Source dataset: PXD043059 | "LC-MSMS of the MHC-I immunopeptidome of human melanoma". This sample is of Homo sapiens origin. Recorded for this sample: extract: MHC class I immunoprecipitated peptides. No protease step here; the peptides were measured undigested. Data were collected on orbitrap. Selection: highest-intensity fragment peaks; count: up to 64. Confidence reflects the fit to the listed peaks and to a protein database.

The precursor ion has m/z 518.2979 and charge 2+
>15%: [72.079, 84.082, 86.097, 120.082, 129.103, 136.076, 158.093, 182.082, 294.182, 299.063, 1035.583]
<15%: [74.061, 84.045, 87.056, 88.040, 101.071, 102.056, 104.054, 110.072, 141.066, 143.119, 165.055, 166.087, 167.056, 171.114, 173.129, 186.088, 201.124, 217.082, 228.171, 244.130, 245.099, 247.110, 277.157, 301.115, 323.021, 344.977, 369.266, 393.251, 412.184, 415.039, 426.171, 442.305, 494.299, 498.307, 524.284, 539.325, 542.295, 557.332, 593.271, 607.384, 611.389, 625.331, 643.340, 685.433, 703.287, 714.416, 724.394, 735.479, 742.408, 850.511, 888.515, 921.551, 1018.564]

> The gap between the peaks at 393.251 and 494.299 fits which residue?
The gap amounts to 101.048; the matching residue is threonine (T) at residue mass 101.048.

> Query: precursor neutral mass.
1034.581 Da, calculated as (m/z − 1.00728) × 2.

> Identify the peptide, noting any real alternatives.
NADKLTVKF [0.99]

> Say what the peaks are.
72.079 -> imm(V); 74.061 -> imm(T); 84.082 -> imm(K-NH3); 86.097 -> imm(L/I); 87.056 -> a1; 88.040 -> imm(D); 120.082 -> imm(F); 158.093 -> a2; 166.087 -> y1; 186.088 -> b2; 277.157 -> y2-NH3; 294.182 -> y2; 301.115 -> b3; 393.251 -> y3; 412.184 -> b4-NH3; 442.305 -> internal-KLTV; 494.299 -> y4; 524.284 -> b5-H2O; 542.295 -> b5; 607.384 -> y5; 625.331 -> b6-H2O; 643.340 -> b6; 714.416 -> a7; 724.394 -> b7-H2O; 735.479 -> y6; 742.408 -> b7; 850.511 -> y7; 921.551 -> y8; 1035.583 -> precursor

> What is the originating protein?
HEAT repeat-containing protein 1 (HEATR1, Q9H583), residues 1568 to 1576.

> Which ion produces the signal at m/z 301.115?
The annotation at m/z 301.115 is b3, which stands for the first 3 residues (NAD), charge 1+.

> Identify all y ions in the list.
y1, y2, y3, y4, y5, y6, y7 and y8.

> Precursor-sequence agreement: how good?
Calculated m/z 518.2953 implies an error of +5.0 ppm.